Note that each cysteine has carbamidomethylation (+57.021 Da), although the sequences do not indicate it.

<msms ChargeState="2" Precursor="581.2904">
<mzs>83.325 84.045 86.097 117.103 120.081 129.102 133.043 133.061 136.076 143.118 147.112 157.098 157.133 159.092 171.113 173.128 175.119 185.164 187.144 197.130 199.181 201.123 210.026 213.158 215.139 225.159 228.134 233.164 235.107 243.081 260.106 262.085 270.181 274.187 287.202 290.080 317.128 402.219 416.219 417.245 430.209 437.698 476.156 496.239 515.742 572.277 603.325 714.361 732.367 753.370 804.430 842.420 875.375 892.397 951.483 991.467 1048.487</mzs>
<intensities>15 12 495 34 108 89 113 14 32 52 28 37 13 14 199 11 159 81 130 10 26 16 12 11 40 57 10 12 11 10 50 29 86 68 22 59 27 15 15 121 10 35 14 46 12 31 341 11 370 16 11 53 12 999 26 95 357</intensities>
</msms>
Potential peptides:
* LGVCEWE[Methyl]VR (0.90)
Modified residues: methylation on E7
Calculated mass: 1160.5648 Da
Intensity explained: 82%
Backbone bonds with an ion: 8 of 8
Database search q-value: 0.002
Measured neutral mass: 1160.566 Da
Residues whose order the peaks leave open: none
Peak labels:
  175.119 y1
  274.187 y2
  417.245 y3
  603.325 y4
  732.367 y5
  892.397 y6
  991.467 y7
  496.239 y7^2
  1048.487 y8
  171.113 b2
  270.181 b3
  430.209 b4
  714.361 y5-18
  875.375 y6-17
  437.698 y6-18^2
  515.742 y8-18^2
  143.118 a2
  402.219 a4
  129.102 internal-GV-28
  157.098 internal-GV
  260.106 internal-VC
  262.085 internal-CE-28
  290.080 internal-CE
  317.128 internal-GVC
  476.156 internal-CEW
  84.045 imm(E-18)
  86.097 imm(L/I)
  133.043 imm(C(cam))
  159.092 imm(W)

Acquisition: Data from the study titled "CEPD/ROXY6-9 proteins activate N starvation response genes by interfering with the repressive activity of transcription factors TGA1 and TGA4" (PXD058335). Organism(s): Arabidopsis thaliana. Experimental condition: strain: Col-0; material: root; treatment: biotin 150 µM, 1 h; extract: streptavidin pull-down of biotinylated proteins. Protease used: trypsin. MS instrument: Q Exactive HF. Peaks come from MaxQuant's processed lists, in which most multiply charged fragments are given as 1+.